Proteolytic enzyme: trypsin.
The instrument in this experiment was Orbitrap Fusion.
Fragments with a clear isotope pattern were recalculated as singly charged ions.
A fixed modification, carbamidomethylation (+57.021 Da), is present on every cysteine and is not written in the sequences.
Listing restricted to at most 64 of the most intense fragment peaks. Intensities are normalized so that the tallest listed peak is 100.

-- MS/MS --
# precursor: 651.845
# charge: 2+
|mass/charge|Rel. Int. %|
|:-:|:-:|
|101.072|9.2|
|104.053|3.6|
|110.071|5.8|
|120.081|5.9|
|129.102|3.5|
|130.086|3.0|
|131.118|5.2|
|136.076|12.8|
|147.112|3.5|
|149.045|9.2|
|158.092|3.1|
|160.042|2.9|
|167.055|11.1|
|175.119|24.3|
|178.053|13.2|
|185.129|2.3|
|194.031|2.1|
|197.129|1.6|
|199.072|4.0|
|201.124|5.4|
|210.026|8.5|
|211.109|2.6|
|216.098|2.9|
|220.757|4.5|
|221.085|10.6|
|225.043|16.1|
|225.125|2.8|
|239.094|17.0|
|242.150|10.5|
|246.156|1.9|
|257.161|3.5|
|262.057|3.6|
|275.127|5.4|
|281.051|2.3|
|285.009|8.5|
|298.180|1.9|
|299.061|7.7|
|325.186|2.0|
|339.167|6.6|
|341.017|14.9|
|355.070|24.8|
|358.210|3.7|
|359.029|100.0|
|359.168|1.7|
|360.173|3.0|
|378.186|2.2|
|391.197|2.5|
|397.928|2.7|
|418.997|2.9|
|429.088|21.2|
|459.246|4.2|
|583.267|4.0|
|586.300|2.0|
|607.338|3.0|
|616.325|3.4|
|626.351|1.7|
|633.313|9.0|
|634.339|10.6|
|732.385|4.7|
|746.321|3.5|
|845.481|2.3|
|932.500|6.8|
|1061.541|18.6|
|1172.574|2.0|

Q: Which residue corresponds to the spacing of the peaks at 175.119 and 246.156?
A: gap=71.037; residue=alanine (A); residue mass=71.037

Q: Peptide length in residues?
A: 11 amino acid residues.

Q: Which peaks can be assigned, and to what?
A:
175.119  y1 +R
246.156  y2 +A
633.313  y5 +NCL
732.385  y6 +V
932.500  y8 +SL
1061.541  y9 +E
242.150  b2 +IQ
158.092  y1-17
1172.574  y10-17
586.300  y10-18^2
225.125  b2-17
101.072  immonium Q

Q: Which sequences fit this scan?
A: IQESLVNCLAR
Chance of being right: 99%

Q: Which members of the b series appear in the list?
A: b2.

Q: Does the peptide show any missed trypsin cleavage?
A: There are none.